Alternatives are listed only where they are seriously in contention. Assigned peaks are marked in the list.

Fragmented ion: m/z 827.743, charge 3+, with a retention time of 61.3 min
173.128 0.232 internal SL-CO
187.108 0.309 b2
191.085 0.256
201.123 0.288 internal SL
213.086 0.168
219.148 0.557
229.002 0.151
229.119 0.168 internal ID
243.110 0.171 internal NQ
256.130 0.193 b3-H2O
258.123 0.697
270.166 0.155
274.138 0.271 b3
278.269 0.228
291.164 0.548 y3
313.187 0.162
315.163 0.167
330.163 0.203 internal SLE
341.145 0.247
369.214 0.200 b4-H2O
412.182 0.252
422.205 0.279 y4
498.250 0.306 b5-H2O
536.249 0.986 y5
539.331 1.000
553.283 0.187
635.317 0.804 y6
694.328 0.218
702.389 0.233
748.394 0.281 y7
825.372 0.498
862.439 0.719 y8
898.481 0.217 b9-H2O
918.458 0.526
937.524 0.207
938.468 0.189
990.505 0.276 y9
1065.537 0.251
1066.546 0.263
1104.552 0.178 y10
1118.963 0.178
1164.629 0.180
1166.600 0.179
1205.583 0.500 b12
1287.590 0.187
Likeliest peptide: SVSLELSSIDSSATNQNLVNMGSK
Probability correct: 90%
PTMs: none
Elemental formula: C101H173N29O41S
Matched intensity: 49%
Bonds covered: 11 of 23
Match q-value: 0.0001
Source protein: tRNA (adenine(58)-N(1))-methyltransferase non-catalytic subunit TRM6 (GCD10, P41814)
Species: Saccharomyces cerevisiae
Observed mass: 2480.207 Da

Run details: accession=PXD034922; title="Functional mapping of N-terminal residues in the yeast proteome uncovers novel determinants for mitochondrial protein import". The biological material was derived from Saccharomyces cerevisiae. Sample conditions: strain: BY4741; material: cells; genotype: NAT3-protein A tagged; treatment: bait Nat3p (NatB); extract: IgG affinity purification of translating ribosomes (sel-TRAP). Digestion enzyme: trypsin. Mass spectrometer Q Exactive, fragmentation HCD.